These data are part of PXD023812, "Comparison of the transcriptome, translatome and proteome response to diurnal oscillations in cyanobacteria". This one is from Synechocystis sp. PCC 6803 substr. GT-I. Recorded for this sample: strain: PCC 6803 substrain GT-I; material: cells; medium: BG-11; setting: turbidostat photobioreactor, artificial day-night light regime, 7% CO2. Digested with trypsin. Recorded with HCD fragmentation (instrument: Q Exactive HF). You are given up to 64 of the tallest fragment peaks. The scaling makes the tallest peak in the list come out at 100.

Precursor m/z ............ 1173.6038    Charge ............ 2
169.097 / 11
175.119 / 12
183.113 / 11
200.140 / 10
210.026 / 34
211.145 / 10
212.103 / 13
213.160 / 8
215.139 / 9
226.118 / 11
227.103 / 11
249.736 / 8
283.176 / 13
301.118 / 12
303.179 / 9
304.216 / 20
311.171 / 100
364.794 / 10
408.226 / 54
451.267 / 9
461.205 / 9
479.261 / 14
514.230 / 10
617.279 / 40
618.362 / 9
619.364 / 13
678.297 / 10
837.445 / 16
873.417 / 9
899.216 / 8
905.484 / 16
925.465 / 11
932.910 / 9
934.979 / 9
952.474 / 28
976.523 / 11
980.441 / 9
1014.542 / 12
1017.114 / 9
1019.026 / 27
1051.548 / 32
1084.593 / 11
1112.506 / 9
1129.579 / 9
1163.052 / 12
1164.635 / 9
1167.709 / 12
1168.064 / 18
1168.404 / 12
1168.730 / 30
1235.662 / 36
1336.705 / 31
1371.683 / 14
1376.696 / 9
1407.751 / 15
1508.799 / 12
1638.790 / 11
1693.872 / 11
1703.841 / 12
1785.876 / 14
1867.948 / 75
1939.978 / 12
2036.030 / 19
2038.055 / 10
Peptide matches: {"[+26.0157]-VGQPAPDFTATAIVDQSFQTVK": 0.90}
Precursor mass error: +1.2 ppm
Matched intensity: 48%
Bonds covered: 12 of 21
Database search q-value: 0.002
Protein: Putative peroxiredoxin sll0755 (sll0755, Q55624)
Position in protein: 7-28
Organism: Synechocystis sp.
Matched peaks:
169.097 / 11 PA internal
175.119 / 12 none
183.113 / 11 b2
200.140 / 10 none
210.026 / 34 none
211.145 / 10 none
212.103 / 13 none
213.160 / 8 IV internal
215.139 / 9 none
226.118 / 11 QP internal
227.103 / 11 none
249.736 / 8 none
283.176 / 13 a3
301.118 / 12 none
303.179 / 9 none
304.216 / 20 none
311.171 / 100 b3
364.794 / 10 none
408.226 / 54 b4
451.267 / 9 a5
461.205 / 9 PDFT internal
479.261 / 14 b5
514.230 / 10 none
617.279 / 40 none
618.362 / 9 none
619.364 / 13 none
678.297 / 10 none
837.445 / 16 y7
873.417 / 9 none
899.216 / 8 none
905.484 / 16 none
925.465 / 11 y17-H2O++
932.910 / 9 none
934.979 / 9 none
952.474 / 28 y8
976.523 / 11 none
980.441 / 9 none
1014.542 / 12 none
1017.114 / 9 none
1019.026 / 27 none
1051.548 / 32 y9
1084.593 / 11 none
1112.506 / 9 none
1129.579 / 9 none
1163.052 / 12 none
1164.635 / 9 y10
1167.709 / 12 none
1168.064 / 18 none
1168.404 / 12 none
1168.730 / 30 none
1235.662 / 36 y11
1336.705 / 31 y12
1371.683 / 14 none
1376.696 / 9 none
1407.751 / 15 y13
1508.799 / 12 y14
1638.790 / 11 none
1693.872 / 11 none
1703.841 / 12 none
1785.876 / 14 none
1867.948 / 75 y17
1939.978 / 12 none
2036.030 / 19 y19
2038.055 / 10 none